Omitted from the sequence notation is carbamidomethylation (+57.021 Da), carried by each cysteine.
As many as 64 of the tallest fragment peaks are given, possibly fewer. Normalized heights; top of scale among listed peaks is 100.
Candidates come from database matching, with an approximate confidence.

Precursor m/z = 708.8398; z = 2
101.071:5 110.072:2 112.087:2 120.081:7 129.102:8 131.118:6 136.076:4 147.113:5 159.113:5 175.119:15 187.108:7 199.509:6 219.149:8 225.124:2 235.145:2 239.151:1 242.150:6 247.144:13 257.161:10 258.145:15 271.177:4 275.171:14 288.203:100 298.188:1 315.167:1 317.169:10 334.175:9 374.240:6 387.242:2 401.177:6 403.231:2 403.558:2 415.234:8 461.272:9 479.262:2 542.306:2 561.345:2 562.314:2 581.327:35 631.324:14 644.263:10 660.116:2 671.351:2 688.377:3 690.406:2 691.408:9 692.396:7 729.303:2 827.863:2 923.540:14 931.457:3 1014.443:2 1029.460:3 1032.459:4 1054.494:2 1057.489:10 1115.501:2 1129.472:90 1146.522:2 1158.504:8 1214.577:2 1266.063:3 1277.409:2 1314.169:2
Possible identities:
1. LQEDQDERDLR: 99%
PTMs: none | Monoisotopic mass: 1415.6641 Da | Precursor error: +0.7 ppm | Intensity explained: 47% | Order taken from the database: L1-Q2, E3-D4, Q5-D6, E7-R8
Labelled peaks: 101.071 is imm. Q | 112.087 is imm. R-NH3 | 175.119 is y1+ | 225.124 is b2-NH3+ | 242.150 is b2+ | 271.177 is y2-NH3+ | 288.203 is y2+ | 401.177 is internal DER | 403.231 is y3+ | 542.306 is y4-NH3+ | 671.351 is y5-NH3+ | 688.377 is y5+ | 729.303 is b6+ | 931.457 is y7+ | 1014.443 is b8+ | 1029.460 is y8-NH3+ | 1129.472 is b9+ | 1158.504 is y9-NH3+

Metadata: The sample under study is from Schistosoma mansoni. Sample conditions: material: esophageal fragment; time: adult, 45 days after mouse infection. The protease used was trypsin.